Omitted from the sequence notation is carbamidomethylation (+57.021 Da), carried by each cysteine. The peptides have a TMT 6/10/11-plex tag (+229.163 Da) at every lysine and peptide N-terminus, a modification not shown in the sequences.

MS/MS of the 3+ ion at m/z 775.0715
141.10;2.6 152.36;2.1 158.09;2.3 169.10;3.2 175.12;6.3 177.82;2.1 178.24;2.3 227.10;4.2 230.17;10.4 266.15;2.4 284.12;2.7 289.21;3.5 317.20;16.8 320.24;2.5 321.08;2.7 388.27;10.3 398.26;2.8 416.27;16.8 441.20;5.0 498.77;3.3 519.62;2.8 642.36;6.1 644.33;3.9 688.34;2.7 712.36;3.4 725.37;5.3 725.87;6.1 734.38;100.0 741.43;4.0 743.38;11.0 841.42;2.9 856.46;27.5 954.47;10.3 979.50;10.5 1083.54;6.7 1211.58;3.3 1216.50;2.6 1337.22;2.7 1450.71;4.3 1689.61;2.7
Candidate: SVPEVDPAATMPRPQSQQR
Chance of being right: 90%
Modified residues: only the fixed ones
Theoretical neutral mass: 2322.1953 Da
Precursor error: -1.1 ppm
Intensity explained: 87%
Protein: Target of myb1 like 2 membrane trafficking protein (TOM1L2, A0ABI8AER0)
Protein positions: 168-186
Protein's organism: Felis catus
Measured neutral mass: 2322.193 Da
Stretches of unproven order: P3-E4, P7-M11, P12-R13, P14-Q18
Fragment annotation:
141.10 int. PA-28
158.09 y1-17
169.10 int. PA
175.12 y1
227.10 int. PE
230.17 cleaved tag
284.12 int. DPA
289.21 a1
317.20 b1
388.27 a2
398.26 b2-18
416.27 b2
441.20 int. PEVD
498.77 y8^2
642.36 b4
725.37 y6-18
725.87 y13-17^2
734.38 y13^2
741.43 b5
743.38 y6
841.42 y15^2
856.46 b6
954.47 y17^2
979.50 y8-17
1211.58 y10-17
1450.71 y13-17

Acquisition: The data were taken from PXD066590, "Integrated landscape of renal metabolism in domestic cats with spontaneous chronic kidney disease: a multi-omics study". The sample was taken from Felis catus. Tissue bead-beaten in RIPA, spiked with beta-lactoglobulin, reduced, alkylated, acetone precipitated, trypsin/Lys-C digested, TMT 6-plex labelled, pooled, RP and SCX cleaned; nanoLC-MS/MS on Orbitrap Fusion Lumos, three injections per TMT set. Experimental condition: material: kidney medulla. The protein sample was treated with trypsin for digestion. What were the spectra measured on? Orbitrap Fusion Lumos.